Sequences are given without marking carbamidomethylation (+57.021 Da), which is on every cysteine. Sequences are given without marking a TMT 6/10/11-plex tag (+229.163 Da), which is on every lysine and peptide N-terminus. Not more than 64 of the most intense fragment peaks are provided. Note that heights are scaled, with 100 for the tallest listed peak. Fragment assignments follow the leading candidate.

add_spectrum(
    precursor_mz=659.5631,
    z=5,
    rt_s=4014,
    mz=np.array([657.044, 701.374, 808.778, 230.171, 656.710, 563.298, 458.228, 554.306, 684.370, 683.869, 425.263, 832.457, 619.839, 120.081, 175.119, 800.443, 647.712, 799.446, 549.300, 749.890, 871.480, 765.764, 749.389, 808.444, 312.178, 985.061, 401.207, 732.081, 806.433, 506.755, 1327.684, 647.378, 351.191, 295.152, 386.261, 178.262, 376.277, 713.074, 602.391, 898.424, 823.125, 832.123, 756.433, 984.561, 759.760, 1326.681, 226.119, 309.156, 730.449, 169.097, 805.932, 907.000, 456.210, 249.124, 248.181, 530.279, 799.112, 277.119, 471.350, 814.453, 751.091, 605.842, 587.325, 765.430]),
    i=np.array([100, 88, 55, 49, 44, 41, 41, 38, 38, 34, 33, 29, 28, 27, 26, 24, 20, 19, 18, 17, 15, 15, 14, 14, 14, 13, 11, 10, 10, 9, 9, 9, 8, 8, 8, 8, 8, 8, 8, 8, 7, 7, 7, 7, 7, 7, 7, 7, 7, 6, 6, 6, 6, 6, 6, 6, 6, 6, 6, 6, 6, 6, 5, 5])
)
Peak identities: 175.119 = y(1), 312.178 = y(2), 425.263 = y(3), 554.306 = y(4), 701.374 = y(5), 351.191 = y(5)^2+, 800.443 = y(6), 871.480 = y(7), 1326.681 = y(12), 530.279 = b(3), 401.207 = b(5)^2+, 458.228 = b(6)^2+, 506.755 = b(7)^2+, 563.298 = b(8)^2+, 619.839 = b(9)^2+, 683.869 = b(10)^2+, 749.389 = b(11)^2+, 805.932 = b(12)^2+, 984.561 = b(13)^2+, 656.710 = b(13)^3+, 765.430 = b(17)^3+, 808.444 = b(18)^3+, 832.123 = b(19)^3+, 295.152 = y(2)-NH3, 898.424 = b(6)-NH3, 169.097 = int(PA), 226.119 = int(PAG), 249.124 = int(FE-CO), 277.119 = int(FE), 456.210 = int(PAGTE), 471.350 = int(LK), 602.391 = int(MLK), 730.449 = int(QMLK), 120.081 = Imm-F, 230.171 = tag ion, 657.044 = b(13)^3+ 13C, 684.370 = b(10)^2+ 13C, 749.890 = b(11)^2+ 13C, 806.433 = b(12)^2+ 13C, 985.061 = b(13)^2+ 13C, 1327.684 = y(12) 13C
Likeliest peptide: QGDRDNPLIQMLKPAGTEAVFELHR - secure, 99%
Molecular formula: C139[13C]8H239N39[15N]2O42S
Monoisotopic mass: 3292.7756 Da
Mass error: +1.1 ppm
Matched intensity: 75%
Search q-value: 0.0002
Neutral mass: 3292.779 Da

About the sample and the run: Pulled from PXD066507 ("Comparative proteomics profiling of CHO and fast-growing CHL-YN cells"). The origin of the sample is Cricetulus griseus. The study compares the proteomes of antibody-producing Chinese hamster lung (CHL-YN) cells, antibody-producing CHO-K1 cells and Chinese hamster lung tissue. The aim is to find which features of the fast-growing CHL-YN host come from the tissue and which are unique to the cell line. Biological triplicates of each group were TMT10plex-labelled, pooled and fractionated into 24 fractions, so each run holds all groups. Sample details: tmt channels: CHO-K1-IgG cells, CHL-YN-IgG cells, lung tissue (triplicates); fraction: 12. Peptides were generated by digestion with trypsin. The fragmentation method was HCD, and the measurements were made on Orbitrap Fusion Lumos.